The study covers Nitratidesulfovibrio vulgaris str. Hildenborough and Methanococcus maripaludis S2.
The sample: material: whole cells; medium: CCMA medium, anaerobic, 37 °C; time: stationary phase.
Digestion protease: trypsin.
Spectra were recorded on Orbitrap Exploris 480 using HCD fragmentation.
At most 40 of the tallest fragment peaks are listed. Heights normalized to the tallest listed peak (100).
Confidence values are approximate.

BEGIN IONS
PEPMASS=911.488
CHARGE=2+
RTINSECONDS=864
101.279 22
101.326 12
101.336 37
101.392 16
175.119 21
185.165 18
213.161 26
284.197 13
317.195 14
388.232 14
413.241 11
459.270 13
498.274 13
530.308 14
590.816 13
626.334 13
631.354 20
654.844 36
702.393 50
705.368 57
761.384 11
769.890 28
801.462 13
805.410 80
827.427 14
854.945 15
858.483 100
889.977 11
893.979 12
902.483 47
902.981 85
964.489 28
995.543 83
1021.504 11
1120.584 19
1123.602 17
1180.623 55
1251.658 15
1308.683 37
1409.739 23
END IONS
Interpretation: LVAETGAGQHGVATAAAAAR, probability 0.99
Elemental formula: C76H128N26O26 | Calculated monoisotopic mass: 1820.9493 Da | Explained intensity: 90% | Backbone bonds with an ion: 18 of 19 | Source protein: Tryptophan synthase beta chain (trpB-2, Q72EU8) | Taxon: Nitratidesulfovibrio vulgaris | Measured neutral mass: 1820.961 Da
Peak labels: 175.119 y(1) | 185.165 a(2) | 213.161 b(2) | 284.197 b(3) | 317.195 y(3) | 388.232 y(4) | 413.241 b(4) | 459.270 y(5) | 498.274 y(11)++ | 530.308 y(6) | 590.816 y(13)++ | 626.334 y(14)++ | 631.354 y(7) | 654.844 y(15)++ | 702.393 y(8) | 705.368 y(16)++ | 761.384 y(17)-NH3++ | 769.890 y(17)++ | 801.462 y(9) | 805.410 y(18)++ | 827.427 b(9) | 854.945 y(19)++ | 858.483 y(10) | 902.483 precursor-H2O++ | 902.981 precursor-NH3++ | 964.489 b(10) | 995.543 y(11) | 1021.504 b(11) | 1120.584 b(12) | 1123.602 y(12) | 1180.623 y(13) | 1251.658 y(14) | 1308.683 y(15) | 1409.739 y(16)